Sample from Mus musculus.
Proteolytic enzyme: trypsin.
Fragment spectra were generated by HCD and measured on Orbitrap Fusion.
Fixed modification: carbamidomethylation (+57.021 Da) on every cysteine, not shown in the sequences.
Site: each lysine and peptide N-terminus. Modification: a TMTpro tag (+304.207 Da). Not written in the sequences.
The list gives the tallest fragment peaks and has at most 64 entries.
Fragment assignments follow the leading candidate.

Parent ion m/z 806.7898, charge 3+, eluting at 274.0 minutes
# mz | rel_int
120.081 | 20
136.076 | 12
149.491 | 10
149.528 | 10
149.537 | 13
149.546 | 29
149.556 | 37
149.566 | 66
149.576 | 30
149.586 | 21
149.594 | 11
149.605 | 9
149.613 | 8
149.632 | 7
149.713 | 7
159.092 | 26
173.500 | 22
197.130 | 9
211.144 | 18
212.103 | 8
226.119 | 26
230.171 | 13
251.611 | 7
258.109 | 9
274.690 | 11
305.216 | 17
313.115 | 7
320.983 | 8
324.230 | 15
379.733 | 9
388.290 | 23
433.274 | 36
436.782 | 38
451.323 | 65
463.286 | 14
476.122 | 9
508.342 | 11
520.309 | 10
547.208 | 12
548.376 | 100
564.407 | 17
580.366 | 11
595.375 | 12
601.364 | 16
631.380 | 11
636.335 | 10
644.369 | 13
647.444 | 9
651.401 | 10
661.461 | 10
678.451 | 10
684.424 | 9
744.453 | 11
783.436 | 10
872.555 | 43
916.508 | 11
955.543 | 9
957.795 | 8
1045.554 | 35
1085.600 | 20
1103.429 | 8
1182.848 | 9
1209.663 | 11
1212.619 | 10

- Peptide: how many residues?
  16 residues long.

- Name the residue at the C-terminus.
  Lysine (K).

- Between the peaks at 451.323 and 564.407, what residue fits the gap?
  Subtraction gives 113.084, which matches the residue mass of leucine or isoleucine (L/I) (113.084).

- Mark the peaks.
  451.323 = y1 +K; 564.407 = y2 +L; 678.451 = y3 +N; 872.555 = y5 +PP; 436.782 = y5^2+; 916.508 = y13^2+; 433.274 = b1 +Q; 644.369 = b4 +PGG; 1085.600 = b8; 212.103 = internal-PGG; 120.081 = F immonium; 159.092 = W immonium; 305.216 = cleaved tag

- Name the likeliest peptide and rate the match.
  QPGGLAEQWFQPPNLK
Probability: 99%